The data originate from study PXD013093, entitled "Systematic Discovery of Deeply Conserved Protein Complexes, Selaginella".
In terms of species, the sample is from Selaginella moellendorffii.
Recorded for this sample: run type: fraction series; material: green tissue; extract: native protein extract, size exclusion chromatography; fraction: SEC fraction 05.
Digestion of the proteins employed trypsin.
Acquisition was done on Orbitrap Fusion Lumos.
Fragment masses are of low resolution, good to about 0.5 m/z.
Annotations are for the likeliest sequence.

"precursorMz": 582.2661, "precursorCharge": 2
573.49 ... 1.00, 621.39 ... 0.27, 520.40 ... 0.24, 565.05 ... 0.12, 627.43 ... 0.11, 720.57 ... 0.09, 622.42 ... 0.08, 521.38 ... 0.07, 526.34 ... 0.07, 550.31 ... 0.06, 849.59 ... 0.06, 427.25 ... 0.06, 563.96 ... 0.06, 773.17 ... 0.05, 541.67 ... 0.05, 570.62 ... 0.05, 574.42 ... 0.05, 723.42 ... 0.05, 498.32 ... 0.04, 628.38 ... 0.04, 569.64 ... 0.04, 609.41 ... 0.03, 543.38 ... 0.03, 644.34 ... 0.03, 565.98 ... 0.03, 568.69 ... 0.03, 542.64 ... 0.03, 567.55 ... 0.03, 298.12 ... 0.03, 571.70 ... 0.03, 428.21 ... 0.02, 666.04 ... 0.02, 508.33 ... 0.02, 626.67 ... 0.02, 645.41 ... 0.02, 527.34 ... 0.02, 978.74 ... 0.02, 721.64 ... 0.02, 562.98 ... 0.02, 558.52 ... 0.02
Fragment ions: {"427.25": "b4-NH3", "520.40": "y4", "521.38": "y4 13C", "526.34": "b5-NH3", "527.34": "b5-NH3 13C", "543.38": "b5", "573.49": "precursor-H2O(2+)", "621.39": "y5", "622.42": "y5 13C", "627.43": "b6-NH3", "628.38": "b6-NH3 13C", "644.34": "b6", "720.57": "y6", "721.64": "y6 13C", "723.42": "b7-H2O", "849.59": "y7"}
Peptide: QGEEVTPEM[Oxidation]K
Certainty: 0.99
Mods: oxidation on M9
Formula: C47H78N12O20S
Precursor mass error: +0.0 ppm
Explained intensity: 71%
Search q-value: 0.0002
Precursor neutral mass: 1162.518 Da